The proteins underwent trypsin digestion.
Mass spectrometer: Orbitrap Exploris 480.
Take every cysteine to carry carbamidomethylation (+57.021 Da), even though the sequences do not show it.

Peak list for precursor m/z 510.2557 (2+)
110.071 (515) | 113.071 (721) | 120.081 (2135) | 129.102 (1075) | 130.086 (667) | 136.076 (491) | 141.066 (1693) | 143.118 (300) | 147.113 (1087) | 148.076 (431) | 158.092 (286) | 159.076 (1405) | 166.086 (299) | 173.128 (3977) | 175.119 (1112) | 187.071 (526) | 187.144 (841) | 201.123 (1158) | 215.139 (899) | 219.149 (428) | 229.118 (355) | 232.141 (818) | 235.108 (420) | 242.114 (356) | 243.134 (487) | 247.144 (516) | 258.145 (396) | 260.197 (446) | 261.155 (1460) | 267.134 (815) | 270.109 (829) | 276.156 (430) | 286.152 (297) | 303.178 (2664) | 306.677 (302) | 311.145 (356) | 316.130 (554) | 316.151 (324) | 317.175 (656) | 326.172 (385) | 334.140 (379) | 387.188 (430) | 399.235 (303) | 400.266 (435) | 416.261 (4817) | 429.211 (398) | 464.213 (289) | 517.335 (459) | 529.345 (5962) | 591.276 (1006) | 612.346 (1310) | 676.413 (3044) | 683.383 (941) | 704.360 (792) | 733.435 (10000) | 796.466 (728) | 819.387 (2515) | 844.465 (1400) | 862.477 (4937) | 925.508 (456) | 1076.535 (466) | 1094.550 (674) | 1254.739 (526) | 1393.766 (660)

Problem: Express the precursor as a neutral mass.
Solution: Evaluating 2 × (m/z − 1.00728) gives 1018.497 Da.

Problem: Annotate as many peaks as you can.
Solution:
129.102  y1-H2O
130.086  y1-NH3
147.113  y1
173.128  a2
201.123  b2
258.145  y2-H2O
276.156  y2
316.151  b3
387.188  y3-H2O
591.276  y4
704.360  y5
819.387  y6

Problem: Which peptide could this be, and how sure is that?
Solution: SLDIWEEK (99%)

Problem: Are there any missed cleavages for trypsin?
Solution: The peptide contains none.

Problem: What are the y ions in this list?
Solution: y1, y2, y4, y5 and y6.

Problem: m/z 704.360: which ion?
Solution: Identity of m/z 704.360: y5 - the last 5 residues (IWEEK), charge 1+.

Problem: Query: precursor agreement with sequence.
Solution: Using the theoretical m/z of 510.2558, one obtains an error of -0.3 ppm.